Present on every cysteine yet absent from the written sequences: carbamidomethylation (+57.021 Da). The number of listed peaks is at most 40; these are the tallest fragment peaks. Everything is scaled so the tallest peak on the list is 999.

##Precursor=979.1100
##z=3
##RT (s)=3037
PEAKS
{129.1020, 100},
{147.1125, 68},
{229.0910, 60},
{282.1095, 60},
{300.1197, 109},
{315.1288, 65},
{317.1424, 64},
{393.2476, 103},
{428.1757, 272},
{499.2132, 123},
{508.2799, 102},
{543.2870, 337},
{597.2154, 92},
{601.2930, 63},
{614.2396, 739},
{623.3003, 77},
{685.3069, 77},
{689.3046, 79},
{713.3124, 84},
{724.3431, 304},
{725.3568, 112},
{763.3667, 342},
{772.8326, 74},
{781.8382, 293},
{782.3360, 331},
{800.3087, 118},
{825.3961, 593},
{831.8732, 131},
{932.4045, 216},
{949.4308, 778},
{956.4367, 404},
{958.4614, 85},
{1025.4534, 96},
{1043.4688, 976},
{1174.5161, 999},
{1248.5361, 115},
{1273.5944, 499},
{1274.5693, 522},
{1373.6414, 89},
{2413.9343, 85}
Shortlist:
- SKGGNVGYGEPSDQADVVMSMTTDDFVK at M+1 - probable
Chemical formula: C123H192N32O47S2; Calculated monoisotopic mass: 2933.3059 Da; Bond coverage: 15 of 27; Species: Homo sapiens
Peak identities: y1 147.1125; y3 393.2476; y4 508.2799; y5 623.3003; y6 724.3431; y7 825.3961; y8 956.4367; y9 1043.4688; y10 1174.5161; y11 1273.5944; b6 543.2870; b8 763.3667; b10 949.4308; b13 1248.5361; b16^2+ 781.8382; y1-H2O 129.1020; y9-H2O 1025.4534; b10-NH3 932.4045; b16-H2O^2+ 772.8326; int(GGN) 229.0910; int(PSD-H2O) 282.1095; int(PSD) 300.1197; int(DQA) 315.1288; int(PSDQ) 428.1757; int(PSDQA) 499.2132; int(PSDQAD) 614.2396; b16^2+ M+1 782.3360

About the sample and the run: Taxon: Homo sapiens. The peptides come from proteins digested with trypsin. These are HCD spectra.